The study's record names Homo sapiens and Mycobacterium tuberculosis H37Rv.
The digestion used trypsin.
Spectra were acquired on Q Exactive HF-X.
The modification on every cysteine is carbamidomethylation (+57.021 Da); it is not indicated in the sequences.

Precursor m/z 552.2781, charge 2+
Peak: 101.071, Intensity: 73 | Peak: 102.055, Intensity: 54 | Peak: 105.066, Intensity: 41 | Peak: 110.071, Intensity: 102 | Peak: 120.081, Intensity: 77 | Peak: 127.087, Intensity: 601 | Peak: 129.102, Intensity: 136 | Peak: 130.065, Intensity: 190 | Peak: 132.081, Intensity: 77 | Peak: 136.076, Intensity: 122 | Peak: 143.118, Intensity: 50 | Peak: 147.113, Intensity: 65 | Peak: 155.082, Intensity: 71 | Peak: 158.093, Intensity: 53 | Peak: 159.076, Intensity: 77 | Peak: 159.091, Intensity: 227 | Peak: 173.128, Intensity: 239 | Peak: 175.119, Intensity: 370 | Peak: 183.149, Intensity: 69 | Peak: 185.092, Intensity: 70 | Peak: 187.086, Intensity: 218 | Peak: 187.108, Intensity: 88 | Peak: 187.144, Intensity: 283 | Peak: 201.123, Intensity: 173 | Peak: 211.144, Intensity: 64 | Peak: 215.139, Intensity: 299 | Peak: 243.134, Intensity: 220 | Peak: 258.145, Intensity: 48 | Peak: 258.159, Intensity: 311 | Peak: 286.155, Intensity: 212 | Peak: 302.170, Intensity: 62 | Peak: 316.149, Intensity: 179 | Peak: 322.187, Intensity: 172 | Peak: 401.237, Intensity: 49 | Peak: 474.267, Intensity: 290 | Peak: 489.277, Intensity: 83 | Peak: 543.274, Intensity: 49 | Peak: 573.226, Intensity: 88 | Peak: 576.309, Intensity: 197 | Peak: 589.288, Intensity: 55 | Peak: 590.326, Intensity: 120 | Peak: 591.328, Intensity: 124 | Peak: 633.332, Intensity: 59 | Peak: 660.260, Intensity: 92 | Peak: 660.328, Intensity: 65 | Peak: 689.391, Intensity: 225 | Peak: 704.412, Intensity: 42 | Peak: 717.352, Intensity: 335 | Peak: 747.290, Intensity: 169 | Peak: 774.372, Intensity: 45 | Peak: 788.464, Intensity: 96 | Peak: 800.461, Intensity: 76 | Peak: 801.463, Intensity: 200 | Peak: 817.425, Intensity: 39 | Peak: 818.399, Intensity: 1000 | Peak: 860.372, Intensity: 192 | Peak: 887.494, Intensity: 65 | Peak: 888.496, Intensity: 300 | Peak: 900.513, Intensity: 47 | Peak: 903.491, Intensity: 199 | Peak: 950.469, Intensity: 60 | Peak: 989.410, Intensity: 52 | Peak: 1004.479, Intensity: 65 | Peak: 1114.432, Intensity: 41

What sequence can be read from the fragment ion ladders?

The neutral mass is 1102.542 Da for the 2+ precursor at m/z 552.2781.

y series, read from the C-terminus, starting from water plus a proton (19.018):
y1 175.119: +156.101 = R
y(n) 474.267: +299.148 = a gap that fits L/I + W (order open)
y(n) 589.288: +115.021 = D
y(n) 660.328: +71.040 = A
y(n) 717.352: +57.024 = G
y(n) 818.399: +101.047 = T
y(n) 1004.479: +186.080 = W
Step from the final y ion to the whole peptide (MH+): 99.07 = V

So far the sequence reads VWTGAD[299.148]R, with masses in place of the unread parts.

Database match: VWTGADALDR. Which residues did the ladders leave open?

The gap of 299.148 is ALD, calculated 299.148.
Total: 1102.541 Da calculated, 1102.542 Da from the precursor.

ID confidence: 99%
Peak labels: 158.093 y1-NH3, 159.091 immonium W, 175.119 y1, 258.159 a2, 286.155 b2, 474.267 y4, 543.274 precursor-H2O++, 589.288 y5, 660.328 y6, 717.352 y7, 818.399 y8, 1004.479 y9
Probable second peptide in the scan: TLSPITSVAGR/2 at m/z 551.32, with 215.139 b2, 302.170 b3, 489.277 y5, 590.326 y6, 800.461 y8, 887.494 y9